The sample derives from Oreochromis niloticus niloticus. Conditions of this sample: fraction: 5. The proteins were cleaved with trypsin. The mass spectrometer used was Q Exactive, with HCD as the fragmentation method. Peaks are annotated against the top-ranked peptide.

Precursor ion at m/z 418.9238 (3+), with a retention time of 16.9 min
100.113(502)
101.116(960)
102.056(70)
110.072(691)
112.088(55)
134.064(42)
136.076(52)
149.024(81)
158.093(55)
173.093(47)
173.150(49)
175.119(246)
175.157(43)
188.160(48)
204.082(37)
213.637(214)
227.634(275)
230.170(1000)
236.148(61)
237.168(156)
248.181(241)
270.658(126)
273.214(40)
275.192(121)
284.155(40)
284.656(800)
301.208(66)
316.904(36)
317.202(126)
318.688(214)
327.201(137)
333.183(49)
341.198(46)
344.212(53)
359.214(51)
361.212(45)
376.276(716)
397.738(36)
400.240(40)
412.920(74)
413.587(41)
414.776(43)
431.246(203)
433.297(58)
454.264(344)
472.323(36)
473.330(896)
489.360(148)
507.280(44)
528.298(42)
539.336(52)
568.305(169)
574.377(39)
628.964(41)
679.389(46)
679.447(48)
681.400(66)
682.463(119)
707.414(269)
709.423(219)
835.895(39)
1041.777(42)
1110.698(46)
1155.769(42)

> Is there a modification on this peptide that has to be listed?
Reportable modification: yes; a TMT 6/10/11-plex tag on the N-terminus and a TMT 6/10/11-plex tag on K7.

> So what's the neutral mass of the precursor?
1253.750 Da, obtained as 3 × (m/z − 1.00728).

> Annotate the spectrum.
376.276 y1 +K[+229.1629] | 473.330 y2 +P | 237.168 y2 2+ | 574.377 y3 +T | 317.202 b1 +[+229.1629]-S | 454.264 b2 +H | 227.634 b2 2+ | 568.305 b3 +N | 284.656 b3 2+ | 341.198 b4 2+ +L | 431.246 b6-H2O 2+ | 412.920 precursor-H2O 3+ | 110.072 immonium H | 230.170 tag ion

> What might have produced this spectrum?
[+229.1629]-SHNLTPK[+229.1629]
Assignment confidence: high